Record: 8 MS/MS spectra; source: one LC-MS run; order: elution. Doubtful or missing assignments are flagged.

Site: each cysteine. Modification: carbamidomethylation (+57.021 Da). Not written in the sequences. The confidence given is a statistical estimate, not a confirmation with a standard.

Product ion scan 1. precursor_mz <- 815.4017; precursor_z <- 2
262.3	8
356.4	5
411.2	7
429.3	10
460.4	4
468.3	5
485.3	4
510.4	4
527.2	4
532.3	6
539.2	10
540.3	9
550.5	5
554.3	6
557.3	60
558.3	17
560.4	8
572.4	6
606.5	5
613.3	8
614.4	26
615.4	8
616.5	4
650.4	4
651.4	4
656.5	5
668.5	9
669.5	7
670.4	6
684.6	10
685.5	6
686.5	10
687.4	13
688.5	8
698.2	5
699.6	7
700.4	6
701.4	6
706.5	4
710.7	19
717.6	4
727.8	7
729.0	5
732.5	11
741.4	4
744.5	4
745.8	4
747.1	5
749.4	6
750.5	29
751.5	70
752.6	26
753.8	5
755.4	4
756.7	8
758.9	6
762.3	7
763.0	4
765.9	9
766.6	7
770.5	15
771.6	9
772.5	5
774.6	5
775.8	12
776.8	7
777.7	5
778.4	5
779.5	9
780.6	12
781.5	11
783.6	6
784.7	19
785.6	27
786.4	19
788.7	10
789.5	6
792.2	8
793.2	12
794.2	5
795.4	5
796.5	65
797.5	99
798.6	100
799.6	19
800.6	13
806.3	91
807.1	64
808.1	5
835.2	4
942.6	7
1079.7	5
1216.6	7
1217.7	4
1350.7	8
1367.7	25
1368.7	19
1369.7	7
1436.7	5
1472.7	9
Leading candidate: RQQHHSYTSLESR selected as M+1
How sure: 0.40
Alternatives: none in contention
Annotation:
| m/z | ion |
|---|---|
| 262.3 | y2 |
| 532.3 | b4-H2O |
| 684.6 | b11^2+ |
| 687.4 | b5 |
| 774.6 | b6 |
| 806.3 | precursor-H2O^2+ |
| 1216.6 | y10 |
| 1217.7 | y10 M+1 |
| 1350.7 | b11-NH3 |
| 1367.7 | b11 |
| 1368.7 | b11 M+1 |
| 1436.7 | b12-H2O |
| 1472.7 | y12 |

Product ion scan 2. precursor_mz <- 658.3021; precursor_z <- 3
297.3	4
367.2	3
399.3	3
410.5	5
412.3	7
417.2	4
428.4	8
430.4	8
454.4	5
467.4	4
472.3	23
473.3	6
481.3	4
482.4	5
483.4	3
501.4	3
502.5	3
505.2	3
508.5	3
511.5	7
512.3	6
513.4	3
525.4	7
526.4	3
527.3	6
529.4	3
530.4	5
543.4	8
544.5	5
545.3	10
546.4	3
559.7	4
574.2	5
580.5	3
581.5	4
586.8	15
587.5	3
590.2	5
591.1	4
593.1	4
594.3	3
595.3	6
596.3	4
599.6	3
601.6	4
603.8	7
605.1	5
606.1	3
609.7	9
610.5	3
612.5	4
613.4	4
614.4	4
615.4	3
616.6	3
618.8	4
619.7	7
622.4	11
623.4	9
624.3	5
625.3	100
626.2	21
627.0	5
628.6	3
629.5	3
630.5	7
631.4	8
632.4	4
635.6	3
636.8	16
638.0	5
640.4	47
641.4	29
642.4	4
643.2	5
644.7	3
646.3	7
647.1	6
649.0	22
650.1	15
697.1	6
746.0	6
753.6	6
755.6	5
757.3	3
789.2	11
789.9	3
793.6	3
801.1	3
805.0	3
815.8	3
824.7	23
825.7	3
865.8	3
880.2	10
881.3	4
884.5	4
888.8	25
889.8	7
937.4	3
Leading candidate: VPQAALN[Deamidated]VSAHETGDM[Oxidation]CR
How sure: 0.85
Alternatives: none in contention
Annotation:
| m/z | ion |
|---|---|
| 545.3 | b11^2+ |
| 609.7 | b12^2+ |
| 625.3 | y17^3+ |
| 789.2 | y14^2+ |
| 888.8 | y16^2+ |

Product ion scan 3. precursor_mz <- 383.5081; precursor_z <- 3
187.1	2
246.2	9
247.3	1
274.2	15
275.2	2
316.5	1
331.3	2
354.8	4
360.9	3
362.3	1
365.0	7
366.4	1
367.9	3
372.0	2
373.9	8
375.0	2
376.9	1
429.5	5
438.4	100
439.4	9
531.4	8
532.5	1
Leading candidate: SWN[Deamidated]ETFHAR
How sure: 0.85
Alternatives: none in contention
Annotation:
| m/z | ion |
|---|---|
| 246.2 | y2 |
| 274.2 | b2 |
| 438.4 | y7^2+ |
| 531.4 | y8^2+ |

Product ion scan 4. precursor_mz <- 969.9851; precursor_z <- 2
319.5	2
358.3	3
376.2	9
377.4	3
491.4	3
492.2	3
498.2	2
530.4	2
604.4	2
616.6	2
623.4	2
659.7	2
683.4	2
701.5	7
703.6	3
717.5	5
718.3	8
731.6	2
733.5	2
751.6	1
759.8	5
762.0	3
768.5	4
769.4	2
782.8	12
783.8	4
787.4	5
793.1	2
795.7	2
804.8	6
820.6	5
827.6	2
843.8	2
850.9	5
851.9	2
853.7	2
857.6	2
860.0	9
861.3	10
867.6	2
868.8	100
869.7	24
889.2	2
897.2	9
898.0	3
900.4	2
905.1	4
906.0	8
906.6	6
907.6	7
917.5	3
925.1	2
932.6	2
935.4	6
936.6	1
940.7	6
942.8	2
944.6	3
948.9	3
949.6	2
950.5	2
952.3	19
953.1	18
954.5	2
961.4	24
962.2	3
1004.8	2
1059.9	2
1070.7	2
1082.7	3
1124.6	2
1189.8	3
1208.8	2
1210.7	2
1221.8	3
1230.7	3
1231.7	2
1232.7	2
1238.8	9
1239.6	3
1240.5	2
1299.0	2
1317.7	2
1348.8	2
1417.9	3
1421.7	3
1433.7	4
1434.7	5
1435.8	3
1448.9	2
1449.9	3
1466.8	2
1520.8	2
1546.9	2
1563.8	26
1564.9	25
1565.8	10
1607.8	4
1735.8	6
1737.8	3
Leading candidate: AFLSSPEHVNRPIN[Deamidated]GN[Deamidated]GK
How sure: 0.99
Alternatives: none in contention
Annotation:
| m/z | ion |
|---|---|
| 358.3 | y4-H2O |
| 376.2 | y4 |
| 377.4 | y4 M+1 |
| 491.4 | y5 |
| 701.5 | y7 |
| 717.5 | y13^2+ |
| 782.8 | b14^2+ |
| 857.6 | y8 |
| 861.3 | y16^2+ |
| 868.8 | b16^2+ |
| 897.2 | b17^2+ |
| 954.5 | y9-NH3 |
| 1082.7 | b10 |
| 1221.8 | b11-NH3 |
| 1238.8 | b11 |
| 1239.6 | b11 M+1 |
| 1433.7 | y13 |
| 1448.9 | b13 |
| 1546.9 | b14-NH3 |
| 1563.8 | b14 |
| 1564.9 | b14 M+1 |
| 1607.8 | y15 |
| 1735.8 | b16 |

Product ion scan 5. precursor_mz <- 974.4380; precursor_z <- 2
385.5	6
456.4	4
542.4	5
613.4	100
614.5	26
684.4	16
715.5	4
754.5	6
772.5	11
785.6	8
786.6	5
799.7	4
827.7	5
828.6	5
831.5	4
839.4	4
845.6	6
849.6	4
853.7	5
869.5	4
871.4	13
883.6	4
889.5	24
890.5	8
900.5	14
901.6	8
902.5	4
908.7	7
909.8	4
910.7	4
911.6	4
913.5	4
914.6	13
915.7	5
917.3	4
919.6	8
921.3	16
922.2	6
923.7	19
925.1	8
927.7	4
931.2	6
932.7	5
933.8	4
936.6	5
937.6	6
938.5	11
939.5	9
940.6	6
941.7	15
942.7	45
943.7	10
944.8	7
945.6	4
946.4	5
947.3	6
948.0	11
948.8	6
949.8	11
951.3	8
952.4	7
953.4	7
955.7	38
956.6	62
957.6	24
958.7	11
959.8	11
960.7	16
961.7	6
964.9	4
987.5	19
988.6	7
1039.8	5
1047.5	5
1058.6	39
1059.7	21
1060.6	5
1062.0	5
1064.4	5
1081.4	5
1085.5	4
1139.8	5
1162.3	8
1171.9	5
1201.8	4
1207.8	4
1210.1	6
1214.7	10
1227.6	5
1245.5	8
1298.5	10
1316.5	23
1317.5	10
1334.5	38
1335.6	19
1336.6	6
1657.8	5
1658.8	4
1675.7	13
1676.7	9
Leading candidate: ETEEDEGVASDTAPMLPR selected as M+1
How sure: 0.99
Alternatives: none in contention
Annotation:
| m/z | ion |
|---|---|
| 613.4 | y5 |
| 614.5 | y5 M+1 |
| 684.4 | y6 |
| 871.4 | b8-H2O |
| 889.5 | b8 |
| 890.5 | b8 M+1 |
| 900.5 | y8 |
| 901.6 | y8 M+1 |
| 987.5 | y9 |
| 988.6 | y9 M+1 |
| 1047.5 | b10 |
| 1058.6 | y10 |
| 1059.7 | y10 M+1 |
| 1214.7 | y12 |
| 1245.5 | b12-H2O |
| 1316.5 | b13-H2O |
| 1317.5 | b13-H2O M+1 |
| 1334.5 | b13 |
| 1335.6 | b13 M+1 |
| 1657.8 | b16-H2O |
| 1658.8 | b16-H2O M+1 |
| 1675.7 | b16 |
| 1676.7 | b16 M+1 |

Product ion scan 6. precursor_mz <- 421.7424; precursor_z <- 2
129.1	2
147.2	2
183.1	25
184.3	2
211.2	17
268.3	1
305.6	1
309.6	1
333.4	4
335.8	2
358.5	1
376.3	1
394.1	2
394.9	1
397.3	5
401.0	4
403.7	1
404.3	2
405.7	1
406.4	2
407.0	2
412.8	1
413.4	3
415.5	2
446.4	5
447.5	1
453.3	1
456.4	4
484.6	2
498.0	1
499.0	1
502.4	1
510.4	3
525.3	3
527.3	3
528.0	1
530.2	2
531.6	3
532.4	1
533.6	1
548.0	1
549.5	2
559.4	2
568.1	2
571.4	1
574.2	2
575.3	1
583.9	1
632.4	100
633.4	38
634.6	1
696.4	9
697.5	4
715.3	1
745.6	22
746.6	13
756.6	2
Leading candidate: PLGELWK
How sure: 0.99
Alternatives: none in contention
Annotation:
| m/z | ion |
|---|---|
| 183.1 | a2 |
| 211.2 | b2 |
| 333.4 | y2 |
| 397.3 | b4 |
| 446.4 | y3 |
| 447.5 | y3 M+1 |
| 510.4 | b5 |
| 632.4 | y5 |
| 633.4 | y5 M+1 |
| 696.4 | b6 |
| 697.5 | b6 M+1 |
| 745.6 | y6 |
| 746.6 | y6 M+1 |

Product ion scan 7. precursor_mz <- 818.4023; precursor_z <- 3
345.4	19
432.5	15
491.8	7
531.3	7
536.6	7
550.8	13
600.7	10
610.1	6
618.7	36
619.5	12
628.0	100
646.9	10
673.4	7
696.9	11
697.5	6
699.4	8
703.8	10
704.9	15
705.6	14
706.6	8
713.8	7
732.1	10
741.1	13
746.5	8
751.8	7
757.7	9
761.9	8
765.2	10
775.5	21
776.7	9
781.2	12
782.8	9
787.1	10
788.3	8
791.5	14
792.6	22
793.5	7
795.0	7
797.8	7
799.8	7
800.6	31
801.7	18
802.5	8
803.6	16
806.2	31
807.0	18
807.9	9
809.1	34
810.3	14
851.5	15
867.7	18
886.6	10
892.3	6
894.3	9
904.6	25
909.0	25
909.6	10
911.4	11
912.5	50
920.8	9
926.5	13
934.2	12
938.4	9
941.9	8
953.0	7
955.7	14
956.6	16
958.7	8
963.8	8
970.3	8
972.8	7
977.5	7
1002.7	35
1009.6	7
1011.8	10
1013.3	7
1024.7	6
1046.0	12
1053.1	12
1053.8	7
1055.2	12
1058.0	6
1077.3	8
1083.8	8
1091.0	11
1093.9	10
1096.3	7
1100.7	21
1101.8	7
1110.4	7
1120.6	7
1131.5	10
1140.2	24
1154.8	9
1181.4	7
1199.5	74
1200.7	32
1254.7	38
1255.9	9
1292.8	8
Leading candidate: QGYPANN[Deamidated]GTPVVPTTYSSSVSGIR
How sure: 0.60
Alternatives: QGYPAN[Deamidated]NGTPVVPTTYSSSVSGIR (prob. 0.25); Q[Deamidated]GYPANNGTPVVPTTYSSSVSGIR (prob. 0.10)
Annotation (first sequence):
| m/z | ion |
|---|---|
| 345.4 | y3 |
| 432.5 | y4 |
| 600.7 | b12^2+ |
| 618.7 | y6 |
| 628.0 | y12^2+ |
| 705.6 | y7 |
| 706.6 | y7 M+1 |
| 741.1 | b15-H2O^2+ |
| 746.5 | b7 |
| 792.6 | y8 |
| 793.5 | y8 M+1 |
| 803.6 | b8 |
| 904.6 | b9 |
| 909.6 | b18-H2O^2+ |
| 955.7 | y9 |
| 1002.7 | b20-H2O^2+ |
| 1011.8 | b20^2+ |
| 1055.2 | b21^2+ |
| 1100.7 | b11 |
| 1101.8 | b11 M+1 |
| 1140.2 | b23^2+ |
| 1254.7 | y12 |

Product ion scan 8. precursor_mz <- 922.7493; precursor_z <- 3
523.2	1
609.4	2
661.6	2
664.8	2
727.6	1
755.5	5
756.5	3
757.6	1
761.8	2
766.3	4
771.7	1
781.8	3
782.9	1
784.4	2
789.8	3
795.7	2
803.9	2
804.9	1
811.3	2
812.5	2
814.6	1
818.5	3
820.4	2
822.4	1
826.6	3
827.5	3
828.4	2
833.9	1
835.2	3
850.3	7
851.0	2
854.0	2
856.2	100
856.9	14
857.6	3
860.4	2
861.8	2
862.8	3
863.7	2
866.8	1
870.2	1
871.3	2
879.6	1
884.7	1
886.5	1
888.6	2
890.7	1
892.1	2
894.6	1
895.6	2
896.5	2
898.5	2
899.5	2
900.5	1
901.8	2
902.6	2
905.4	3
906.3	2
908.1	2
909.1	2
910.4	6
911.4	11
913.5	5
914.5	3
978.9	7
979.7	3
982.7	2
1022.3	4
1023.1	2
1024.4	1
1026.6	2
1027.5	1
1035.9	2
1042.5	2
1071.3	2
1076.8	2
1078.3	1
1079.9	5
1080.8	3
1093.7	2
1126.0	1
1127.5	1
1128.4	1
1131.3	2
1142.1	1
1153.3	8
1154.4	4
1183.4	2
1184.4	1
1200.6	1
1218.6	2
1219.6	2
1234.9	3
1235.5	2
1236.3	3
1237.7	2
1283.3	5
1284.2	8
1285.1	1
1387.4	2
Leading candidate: SNPYM[Oxidation]DSPQSIGFQATISAPHMHAY
How sure: 0.99
Alternatives: none in contention
Annotation:
| m/z | ion |
|---|---|
| 609.4 | b5 |
| 755.5 | y6 |
| 756.5 | y6 M+1 |
| 826.6 | y7 |
| 856.2 | y23^3+ |
| 913.5 | y8 |
| 914.5 | y8 M+1 |
| 978.9 | y18^2+ |
| 1022.3 | y19^2+ |
| 1026.6 | y9 |
| 1027.5 | y9 M+1 |
| 1079.9 | y20^2+ |
| 1153.3 | y21^2+ |
| 1234.9 | y22^2+ |
| 1283.3 | y23^2+ |
| 1284.2 | b24-H2O^2+ |

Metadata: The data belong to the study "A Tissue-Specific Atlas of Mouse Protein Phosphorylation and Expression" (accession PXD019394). The sample originates from Mus musculus. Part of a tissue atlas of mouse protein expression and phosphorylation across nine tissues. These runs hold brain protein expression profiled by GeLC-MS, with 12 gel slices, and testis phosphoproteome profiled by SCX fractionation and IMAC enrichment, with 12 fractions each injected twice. Proteolysis was carried out with trypsin. Setup: LTQ Orbitrap, CID. The fragment scans are low resolution (about ±0.5 m/z).